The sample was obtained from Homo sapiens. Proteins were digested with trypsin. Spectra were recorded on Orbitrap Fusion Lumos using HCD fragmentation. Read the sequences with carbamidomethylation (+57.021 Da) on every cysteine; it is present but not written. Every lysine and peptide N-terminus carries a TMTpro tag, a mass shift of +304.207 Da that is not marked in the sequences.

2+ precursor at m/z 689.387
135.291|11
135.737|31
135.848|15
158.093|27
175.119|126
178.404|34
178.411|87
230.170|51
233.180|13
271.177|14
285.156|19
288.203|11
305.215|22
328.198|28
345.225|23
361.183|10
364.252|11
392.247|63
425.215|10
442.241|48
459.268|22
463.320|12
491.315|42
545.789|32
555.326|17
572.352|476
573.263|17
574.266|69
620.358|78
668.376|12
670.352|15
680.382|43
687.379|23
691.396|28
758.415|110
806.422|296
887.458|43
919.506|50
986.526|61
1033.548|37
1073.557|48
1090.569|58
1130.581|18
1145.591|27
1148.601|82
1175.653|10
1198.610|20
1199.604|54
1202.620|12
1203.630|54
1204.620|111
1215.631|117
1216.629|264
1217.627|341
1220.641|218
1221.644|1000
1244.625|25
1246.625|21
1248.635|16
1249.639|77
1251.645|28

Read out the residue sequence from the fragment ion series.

The precursor at m/z 689.387 with charge 2+ has a neutral mass of 1376.759 Da.

y series, C-terminal residue first, counted from water plus a proton (19.018):
y1 175.119: +156.101 = R
y2 288.203: +113.084 = L/I
y3 345.225: +57.022 = G
y4 459.268: +114.043 = N
y5 572.352: +113.084 = L/I
y6 687.379: +115.027 = D
y7 758.415: +71.036 = A
y8 887.458: +129.043 = E
y9 986.526: +99.068 = V
Step from the last y ion to MH+: 391.24 = S with the terminal +304.21

Stepping through the b ions from the N-terminus, beginning from a proton (1.007):
b1 392.247: +391.240 = S with the terminal +304.21
b2 491.315: +99.068 = V
b3 620.358: +129.043 = E
b4 691.396: +71.038 = A
b5 806.422: +115.026 = D
b6 919.506: +113.084 = L/I
b7 1033.548: +114.042 = N
b8 1090.569: +57.021 = G
From the end of the b ladder to the whole peptide (MH+, less water): 269.19 = a gap that fits L/I + R (order open)

We match the spectrum to SVEADINGLR, calculated mass 1376.758 Da. The masses do not tell L from I, so that choice is not read from the ladders.

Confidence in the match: 99%
Assignments: 572.352 y5, 806.422 b5, 175.119 y1, 758.415 y7, 620.358 b3, 392.247 b1, 986.526 y9, 1090.569 b8, 919.506 b6, 442.241 y4-NH3, 887.458 y8, 680.382 p-H2O++, 491.315 b2, 1033.548 b7, 328.198 y3-NH3, 691.396 b4, 158.093 y1-NH3, 687.379 y6, 345.225 y3, 305.215 intact tag, 459.268 y4, 285.156 ING internal, 555.326 y5-NH3, 670.352 y6-NH3, 271.177 y2-NH3, 463.320 a2, 364.252 a1, 288.203 y2